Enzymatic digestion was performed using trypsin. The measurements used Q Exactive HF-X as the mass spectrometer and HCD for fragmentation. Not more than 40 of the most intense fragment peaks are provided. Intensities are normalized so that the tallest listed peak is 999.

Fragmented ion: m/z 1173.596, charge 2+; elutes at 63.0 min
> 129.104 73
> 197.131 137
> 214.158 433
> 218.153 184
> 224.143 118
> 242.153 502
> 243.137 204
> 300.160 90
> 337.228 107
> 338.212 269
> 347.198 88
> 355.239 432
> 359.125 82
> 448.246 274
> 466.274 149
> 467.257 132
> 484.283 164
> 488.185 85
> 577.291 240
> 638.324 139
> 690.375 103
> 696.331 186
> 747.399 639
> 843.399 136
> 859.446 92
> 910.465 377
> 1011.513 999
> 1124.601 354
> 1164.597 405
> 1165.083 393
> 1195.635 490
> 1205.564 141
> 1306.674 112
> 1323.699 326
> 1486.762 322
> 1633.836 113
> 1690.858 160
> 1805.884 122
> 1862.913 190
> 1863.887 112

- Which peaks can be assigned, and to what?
  y2 +AK at 218.153; y3 +E at 347.198; y4 +T at 448.246; y5 +E at 577.291; y6 +L at 690.375; y7 +G at 747.399; y8 +Y at 910.465; y9 +T at 1011.513; y10 +I at 1124.601; y11 +A at 1195.635; y12 +Q at 1323.699; y13 +Y at 1486.762; y14 +F at 1633.836; y15 +G at 1690.858; y16 +N[Deamidated] at 1805.884; y17 +G at 1862.913; b2 +QL at 242.153; b3 +L at 355.239; b4 +E at 484.283; y1-18 at 129.104; y12-17 at 1306.674; b2-18 at 224.143; b3-18 at 337.228; b3-17 at 338.212; b4-18 at 466.274; b4-17 at 467.257; b6-18 at 638.324; b7-17 at 696.331; b8-17 at 843.399; b11-17 at 1205.564; a2 at 214.158; p-18(2+) at 1164.597; p-17(2+) at 1165.083; int LE at 243.137; int LEG at 300.160; int EGN[Deamidated]G at 359.125

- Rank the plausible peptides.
  #1 QLLEGN[Deamidated]GFYQAITYGLETEAK, probability 99%

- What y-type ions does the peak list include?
  y2, y3, y4, y5, y6, y7, y8, y9, y10, y11, y12, y13, y14, y15, y16 and y17.